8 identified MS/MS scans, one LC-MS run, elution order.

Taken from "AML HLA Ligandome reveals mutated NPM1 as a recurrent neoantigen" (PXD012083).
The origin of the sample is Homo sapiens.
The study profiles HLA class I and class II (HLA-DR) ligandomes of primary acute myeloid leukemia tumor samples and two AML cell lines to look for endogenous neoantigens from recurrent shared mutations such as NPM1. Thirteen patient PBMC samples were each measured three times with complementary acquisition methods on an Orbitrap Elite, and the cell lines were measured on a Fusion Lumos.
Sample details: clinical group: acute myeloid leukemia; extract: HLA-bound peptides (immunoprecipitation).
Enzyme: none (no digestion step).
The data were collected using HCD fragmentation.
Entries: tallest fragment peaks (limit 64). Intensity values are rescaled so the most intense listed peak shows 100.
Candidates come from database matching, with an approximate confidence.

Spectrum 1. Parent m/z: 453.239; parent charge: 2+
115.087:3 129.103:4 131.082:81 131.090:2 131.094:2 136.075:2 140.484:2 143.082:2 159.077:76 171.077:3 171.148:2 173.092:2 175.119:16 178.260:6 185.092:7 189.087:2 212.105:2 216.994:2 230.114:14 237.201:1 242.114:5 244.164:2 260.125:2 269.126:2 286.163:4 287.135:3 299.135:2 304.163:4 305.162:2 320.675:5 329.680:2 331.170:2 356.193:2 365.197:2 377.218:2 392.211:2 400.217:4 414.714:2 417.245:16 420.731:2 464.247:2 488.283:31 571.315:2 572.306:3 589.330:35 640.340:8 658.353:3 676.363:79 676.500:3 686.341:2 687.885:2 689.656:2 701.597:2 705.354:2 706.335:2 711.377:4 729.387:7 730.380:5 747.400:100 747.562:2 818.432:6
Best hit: SAASTALER
Reliability: confident, 99%
Fragment ions: [(115.087, "int AA-CO"), (131.082, "a2"), (143.082, "int AA"), (159.077, "b2"), (171.077, "int ST-H2O"), (173.092, "int TA"), (175.119, "y1"), (189.087, "int ST"), (212.105, "b3-H2O"), (230.114, "b3"), (242.114, "int AST-H2O"), (260.125, "int AST"), (286.163, "y5-H2O^2"), (287.135, "y2-NH3"), (299.135, "b4-H2O"), (304.163, "y2"), (329.680, "y6-H2O^2"), (365.197, "y7-H2O^2"), (400.217, "y3-NH3"), (417.245, "y3"), (488.283, "y4"), (571.315, "y5-H2O"), (572.306, "y5-NH3"), (589.330, "y5"), (658.353, "y6-H2O"), (676.363, "y6"), (729.387, "y7-H2O"), (730.380, "y7-NH3"), (747.400, "y7"), (818.432, "y8")]

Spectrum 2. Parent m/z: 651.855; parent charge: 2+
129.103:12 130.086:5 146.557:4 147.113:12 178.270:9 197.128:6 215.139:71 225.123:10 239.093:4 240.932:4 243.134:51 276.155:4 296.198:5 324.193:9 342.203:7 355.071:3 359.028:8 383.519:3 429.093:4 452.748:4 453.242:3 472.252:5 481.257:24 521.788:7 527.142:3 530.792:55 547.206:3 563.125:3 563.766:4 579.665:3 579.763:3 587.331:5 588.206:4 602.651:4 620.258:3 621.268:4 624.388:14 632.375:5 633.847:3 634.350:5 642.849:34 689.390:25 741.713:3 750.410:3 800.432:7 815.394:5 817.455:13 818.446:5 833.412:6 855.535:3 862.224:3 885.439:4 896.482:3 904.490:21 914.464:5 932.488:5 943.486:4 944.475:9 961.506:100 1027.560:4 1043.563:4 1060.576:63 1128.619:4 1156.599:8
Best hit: EIVGSQGSRLEK
Reliability: confident, 99%
Fragment ions: [(129.103, "y1-H2O"), (130.086, "y1-NH3"), (147.113, "y1"), (215.139, "a2"), (225.123, "b2-H2O"), (243.134, "b2"), (276.155, "y2"), (324.193, "b3-H2O"), (342.203, "b3"), (452.748, "y8^2"), (472.252, "y9-H2O^2"), (481.257, "y9^2"), (521.788, "y10-H2O^2"), (530.792, "y10^2"), (587.331, "y11^2"), (632.375, "y5"), (642.849, "p-H2O^2"), (689.390, "y6"), (800.432, "y7-NH3"), (817.455, "y7"), (904.490, "y8"), (914.464, "b9"), (943.486, "y9-H2O"), (944.475, "y9-NH3"), (961.506, "y9"), (1027.560, "b10"), (1060.576, "y10"), (1156.599, "b11")]

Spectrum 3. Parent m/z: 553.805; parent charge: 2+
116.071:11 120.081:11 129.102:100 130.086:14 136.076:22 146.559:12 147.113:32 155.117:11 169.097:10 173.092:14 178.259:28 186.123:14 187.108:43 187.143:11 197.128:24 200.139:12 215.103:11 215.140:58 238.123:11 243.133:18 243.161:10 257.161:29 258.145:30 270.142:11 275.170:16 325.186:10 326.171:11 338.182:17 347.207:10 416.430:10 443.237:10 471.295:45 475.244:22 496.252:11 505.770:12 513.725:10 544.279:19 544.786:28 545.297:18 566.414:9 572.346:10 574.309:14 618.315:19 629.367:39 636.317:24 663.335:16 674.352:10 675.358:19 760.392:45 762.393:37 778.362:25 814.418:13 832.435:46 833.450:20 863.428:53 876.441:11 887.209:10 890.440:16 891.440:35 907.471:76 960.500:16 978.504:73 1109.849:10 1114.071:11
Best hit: KAFMGTPVQK
Reliability: confident, 99%
Fragment ions: [(120.081, "immonium F"), (129.102, "y1-H2O"), (130.086, "y1-NH3"), (147.113, "y1"), (200.139, "b2"), (257.161, "y2-H2O"), (258.145, "y2-NH3"), (275.170, "y2"), (325.186, "int PVQ"), (347.207, "b3"), (471.295, "y4"), (545.297, "p-NH3^2"), (572.346, "y5"), (618.315, "b6-H2O"), (629.367, "y6"), (636.317, "b6"), (760.392, "y7"), (814.418, "b8-H2O"), (832.435, "b8"), (890.440, "y8-NH3"), (907.471, "y8"), (960.500, "b9"), (978.504, "y9")]

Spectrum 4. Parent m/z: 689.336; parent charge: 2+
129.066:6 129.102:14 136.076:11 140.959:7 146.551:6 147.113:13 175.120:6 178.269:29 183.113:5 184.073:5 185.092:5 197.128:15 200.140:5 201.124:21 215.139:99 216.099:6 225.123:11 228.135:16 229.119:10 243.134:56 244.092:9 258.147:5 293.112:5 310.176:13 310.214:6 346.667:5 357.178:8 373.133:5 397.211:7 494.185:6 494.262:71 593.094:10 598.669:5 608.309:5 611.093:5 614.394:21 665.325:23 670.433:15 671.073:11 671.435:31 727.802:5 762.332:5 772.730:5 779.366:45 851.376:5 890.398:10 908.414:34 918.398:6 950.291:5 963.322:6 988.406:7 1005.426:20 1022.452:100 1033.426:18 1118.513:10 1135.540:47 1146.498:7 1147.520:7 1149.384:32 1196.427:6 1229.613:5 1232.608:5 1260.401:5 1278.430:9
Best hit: EIINENGNPSYK
Reliability: confident, 99%
Fragment ions: [(129.102, "y1-H2O"), (136.076, "immonium Y"), (147.113, "y1"), (185.092, "int PS"), (200.140, "int IN-CO"), (215.139, "a2"), (216.099, "int NE-CO"), (225.123, "b2-H2O"), (228.135, "int IN"), (243.134, "b2"), (244.092, "int NE"), (310.176, "y2"), (357.178, "int INE"), (397.211, "y3"), (494.262, "y4"), (608.309, "y5"), (665.325, "y6"), (762.332, "y7-NH3"), (779.366, "y7"), (890.398, "y8-H2O"), (908.414, "y8"), (1005.426, "y9-NH3"), (1022.452, "y9"), (1118.513, "y10-NH3"), (1135.540, "y10")]

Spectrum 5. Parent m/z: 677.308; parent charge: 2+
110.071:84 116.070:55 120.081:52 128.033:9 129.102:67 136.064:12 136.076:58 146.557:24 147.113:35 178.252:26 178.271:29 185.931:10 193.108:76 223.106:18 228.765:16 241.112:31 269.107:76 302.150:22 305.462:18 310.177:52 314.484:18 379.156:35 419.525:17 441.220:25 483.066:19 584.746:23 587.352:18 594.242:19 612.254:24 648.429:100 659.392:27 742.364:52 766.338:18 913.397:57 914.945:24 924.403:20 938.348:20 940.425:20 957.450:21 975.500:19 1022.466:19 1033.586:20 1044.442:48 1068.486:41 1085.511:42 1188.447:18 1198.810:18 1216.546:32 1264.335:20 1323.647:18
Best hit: HMQNTPGFMYK
Reliability: confident, 99%
Fragment ions: [(110.071, "immonium H"), (120.081, "immonium F"), (129.102, "y1-H2O"), (136.076, "immonium Y"), (147.113, "y1"), (241.112, "a2"), (269.107, "b2"), (302.150, "int PGF"), (310.177, "y2"), (379.156, "b3-H2O"), (441.220, "y3"), (594.242, "b5-H2O"), (612.254, "b5"), (742.364, "y6"), (766.338, "b7"), (913.397, "b8"), (940.425, "y8-NH3"), (957.450, "y8"), (1044.442, "b9"), (1068.486, "y9-NH3"), (1085.511, "y9"), (1216.546, "y10")]

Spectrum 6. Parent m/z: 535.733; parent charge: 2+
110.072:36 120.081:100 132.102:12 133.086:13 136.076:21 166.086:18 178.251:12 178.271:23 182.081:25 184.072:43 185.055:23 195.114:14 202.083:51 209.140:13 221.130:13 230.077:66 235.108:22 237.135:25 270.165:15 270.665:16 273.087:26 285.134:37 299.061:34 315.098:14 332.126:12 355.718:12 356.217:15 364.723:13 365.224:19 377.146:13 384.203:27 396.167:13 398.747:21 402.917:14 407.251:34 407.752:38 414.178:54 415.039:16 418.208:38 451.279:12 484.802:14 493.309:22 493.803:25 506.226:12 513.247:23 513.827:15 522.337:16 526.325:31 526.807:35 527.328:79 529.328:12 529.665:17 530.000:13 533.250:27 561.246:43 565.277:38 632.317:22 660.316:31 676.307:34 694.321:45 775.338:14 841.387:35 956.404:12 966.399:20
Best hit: NDFEFHVY
Reliability: confident, 99%
Fragment ions: [(110.072, "immonium H"), (120.081, "immonium F"), (136.076, "immonium Y"), (182.081, "y1"), (202.083, "a2"), (230.077, "b2"), (377.146, "b3"), (384.203, "int FHV"), (396.167, "int EFH-H2O"), (414.178, "int EFH"), (418.208, "y3"), (513.247, "int EFHV"), (561.246, "int FEFH"), (565.277, "y4"), (676.307, "y5-H2O"), (694.321, "y5"), (841.387, "y6")]

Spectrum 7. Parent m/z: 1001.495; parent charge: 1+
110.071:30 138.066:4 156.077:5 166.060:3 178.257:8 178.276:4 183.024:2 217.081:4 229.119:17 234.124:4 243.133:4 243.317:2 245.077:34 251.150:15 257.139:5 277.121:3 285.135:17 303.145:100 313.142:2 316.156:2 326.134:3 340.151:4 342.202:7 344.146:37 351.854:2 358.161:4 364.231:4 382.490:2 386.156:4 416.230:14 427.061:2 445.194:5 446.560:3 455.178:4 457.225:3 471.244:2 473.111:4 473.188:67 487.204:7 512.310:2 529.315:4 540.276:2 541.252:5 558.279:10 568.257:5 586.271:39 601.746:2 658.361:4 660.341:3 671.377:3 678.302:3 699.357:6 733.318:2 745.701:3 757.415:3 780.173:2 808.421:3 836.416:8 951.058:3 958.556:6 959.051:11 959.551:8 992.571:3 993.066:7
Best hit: DEVELIHF
Reliability: confident, 99%
Fragment ions: [(110.071, "immonium H"), (217.081, "a2"), (229.119, "int EV"), (243.133, "int EL"), (245.077, "b2"), (251.150, "int IH"), (285.135, "y2-H2O"), (303.145, "y2"), (340.151, "int EVE-H2O"), (342.202, "int VEL"), (344.146, "b3"), (358.161, "int EVE"), (416.230, "y3"), (445.194, "a4"), (455.178, "b4-H2O"), (471.244, "int EVEL"), (473.188, "b4"), (529.315, "y4"), (558.279, "a5"), (568.257, "b5-H2O"), (586.271, "b5"), (658.361, "y5"), (699.357, "b6"), (808.421, "a7"), (836.416, "b7")]

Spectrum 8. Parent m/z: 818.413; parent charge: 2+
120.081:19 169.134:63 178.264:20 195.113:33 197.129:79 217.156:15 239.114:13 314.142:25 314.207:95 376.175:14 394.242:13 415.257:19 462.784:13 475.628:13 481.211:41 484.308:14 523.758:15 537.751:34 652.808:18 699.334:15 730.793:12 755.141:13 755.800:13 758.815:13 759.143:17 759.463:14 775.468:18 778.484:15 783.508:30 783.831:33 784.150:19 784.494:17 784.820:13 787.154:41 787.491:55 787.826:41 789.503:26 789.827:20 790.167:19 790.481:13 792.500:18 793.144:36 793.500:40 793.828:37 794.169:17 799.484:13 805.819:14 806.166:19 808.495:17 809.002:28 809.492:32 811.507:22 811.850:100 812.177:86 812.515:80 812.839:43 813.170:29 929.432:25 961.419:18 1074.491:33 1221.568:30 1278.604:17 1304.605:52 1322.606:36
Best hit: HTHPPDEFLFTPVV
Reliability: confident, 99%
Fragment ions: [(120.081, "immonium F"), (217.156, "y2"), (239.114, "b2"), (314.207, "y3"), (376.175, "b3"), (415.257, "y4"), (481.211, "b8^2"), (537.751, "b9^2"), (652.808, "b11-H2O^2"), (699.334, "int PPDEFL"), (961.419, "b8"), (1074.491, "b9"), (1221.568, "b10"), (1304.605, "b11-H2O"), (1322.606, "b11")]